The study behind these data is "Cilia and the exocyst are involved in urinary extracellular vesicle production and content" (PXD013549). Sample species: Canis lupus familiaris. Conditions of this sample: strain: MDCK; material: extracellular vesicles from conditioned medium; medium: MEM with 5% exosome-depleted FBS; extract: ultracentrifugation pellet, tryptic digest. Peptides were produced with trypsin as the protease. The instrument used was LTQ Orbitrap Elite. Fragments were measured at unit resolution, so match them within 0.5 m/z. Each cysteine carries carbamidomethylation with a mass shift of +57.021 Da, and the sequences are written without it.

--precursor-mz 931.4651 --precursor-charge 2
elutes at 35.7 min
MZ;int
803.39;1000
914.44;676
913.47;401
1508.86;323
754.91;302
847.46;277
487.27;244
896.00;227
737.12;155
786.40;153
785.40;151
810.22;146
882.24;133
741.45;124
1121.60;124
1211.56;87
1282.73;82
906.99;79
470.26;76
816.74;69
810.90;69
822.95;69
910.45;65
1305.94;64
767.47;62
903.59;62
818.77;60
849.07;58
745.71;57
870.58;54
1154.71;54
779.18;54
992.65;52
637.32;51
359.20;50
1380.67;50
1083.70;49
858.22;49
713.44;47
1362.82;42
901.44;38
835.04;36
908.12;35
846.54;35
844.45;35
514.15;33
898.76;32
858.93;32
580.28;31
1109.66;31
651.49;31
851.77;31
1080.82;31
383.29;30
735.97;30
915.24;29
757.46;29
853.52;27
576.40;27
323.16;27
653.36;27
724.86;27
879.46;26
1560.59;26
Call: APGQPEAGAGREPSGPGQAK - confident, 99%
Modified residues: none
Monoisotopic mass: 1860.9078 Da
Precursor mass error: +4.2 ppm
Backbone bonds with an ion: 10 of 19
Observed mass: 1860.916 Da
Cleavage: one end was not made by the enzyme
Annotation:
741.45,y8
870.58,y9
1083.70,y11
1154.71,y12
1211.56,y13
1282.73,y14
1508.86,y16
754.91,y16++
847.46,y18++
896.00,y19++
580.28,b6
651.49,b7
992.65,b11
1121.60,b12
1362.82,b15
853.52,y9-NH3
810.22,y17-H2O++